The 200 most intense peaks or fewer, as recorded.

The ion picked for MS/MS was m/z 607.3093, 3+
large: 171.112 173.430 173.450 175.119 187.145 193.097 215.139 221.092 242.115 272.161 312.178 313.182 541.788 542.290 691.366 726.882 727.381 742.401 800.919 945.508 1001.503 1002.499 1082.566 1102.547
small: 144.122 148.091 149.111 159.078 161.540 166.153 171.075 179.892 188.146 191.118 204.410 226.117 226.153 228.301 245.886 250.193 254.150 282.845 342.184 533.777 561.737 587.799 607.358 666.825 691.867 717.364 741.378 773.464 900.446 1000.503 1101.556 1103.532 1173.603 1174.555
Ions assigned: y1+ (175.119), y6+ (773.464), y8+ (945.508), y9+ (1082.566), y9++ (541.788), y12++ (691.366), y13++ (726.882), b2+ (221.092), a2+ (193.097), y9++ iso1 (542.290), y12++ iso1 (691.867), y13++ iso1 (727.381)
Plausible peptides:
1. GYFADALHGDLKQTQR 0.90
Elemental formula: C80H122N24O25 | Precursor error: +2.6 ppm | Explained intensity: 29% | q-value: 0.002 | From protein: ATP-dependent RNA helicase CshA (CD630_07610, Q189V7) | Residues: 267-282 | Protein's organism: Clostridioides difficile

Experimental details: The sample under study is from Clostridioides difficile 630. Sample details: strain: 630; material: cell lysate; extract: RNA-bait pull-down eluate (streptavidin beads). Digestion enzyme: trypsin. Instrument: Orbitrap Fusion, HCD.